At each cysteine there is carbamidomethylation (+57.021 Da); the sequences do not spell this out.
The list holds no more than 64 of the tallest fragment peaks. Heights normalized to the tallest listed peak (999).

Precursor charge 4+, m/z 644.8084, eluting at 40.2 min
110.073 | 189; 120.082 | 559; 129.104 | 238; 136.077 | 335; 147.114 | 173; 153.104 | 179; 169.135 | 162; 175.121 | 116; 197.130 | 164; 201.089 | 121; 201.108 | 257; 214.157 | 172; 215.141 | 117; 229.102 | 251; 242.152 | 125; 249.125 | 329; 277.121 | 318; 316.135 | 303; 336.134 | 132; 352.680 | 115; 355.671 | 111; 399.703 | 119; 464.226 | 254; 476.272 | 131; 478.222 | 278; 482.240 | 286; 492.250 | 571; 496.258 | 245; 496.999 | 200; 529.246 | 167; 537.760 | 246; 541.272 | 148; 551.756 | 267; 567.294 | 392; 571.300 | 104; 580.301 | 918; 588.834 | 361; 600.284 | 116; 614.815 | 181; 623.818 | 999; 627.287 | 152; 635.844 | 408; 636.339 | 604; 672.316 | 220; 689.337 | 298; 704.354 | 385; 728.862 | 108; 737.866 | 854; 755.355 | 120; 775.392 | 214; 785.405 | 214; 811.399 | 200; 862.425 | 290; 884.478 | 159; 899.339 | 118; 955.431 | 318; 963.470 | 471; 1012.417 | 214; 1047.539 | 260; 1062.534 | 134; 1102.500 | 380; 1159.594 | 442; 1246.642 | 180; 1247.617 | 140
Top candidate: [-17.0265]-QSHKYQAEFPMSPVTSAHAGTYR (99%)
PTMs: cyclisation to pyroglutamate on the N-terminus
Elemental formula: C114H166N32O35S
Mass error: +5.1 ppm
Explained intensity: 73%
Cleavages seen: 17 of 22
Protein's organism: Homo sapiens
Ions assigned: 175.12 = y1 +R | 496.26 = y4 +GTY | 567.29 = y5 +A | 704.35 = y6 +H | 352.68 = y6^2 | 775.39 = y7 +A | 862.43 = y8 +S | 963.47 = y9 +T | 482.24 = y9^2 | 1062.53 = y10 +V | 1159.59 = y11 +P | 580.30 = y11^2 | 1246.64 = y12 +S | 623.82 = y12^2 | 689.34 = y13^2 +M | 737.87 = y14^2 +P | 492.25 = y14^3 | 811.40 = y15^2 +F | 541.27 = y15^3 | 336.13 = b3 +[-17.0265]-QSH | 464.23 = b4 +K | 627.29 = b5 +Y | 755.36 = b6 +Q | 955.43 = b8 +AE | 478.22 = b8^2 | 1102.50 = b9 +F | 551.76 = b9^2 | 600.28 = b10^2 +P | 571.30 = y11-H2O^2 | 614.82 = y12-H2O^2 | 728.86 = y14-H2O^2 | 169.14 = int PV-CO | 197.13 = int PV | 201.09 = int AE | 201.11 = int PM-CO | 229.10 = int PM | 249.13 = int EF-CO | 277.12 = int EF | 316.14 = int PMS | 110.07 = Imm-H | 120.08 = Imm-F | 136.08 = Imm-Y

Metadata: Source organism: Homo sapiens. For digestion, trypsin was used. Fragmentation: HCD.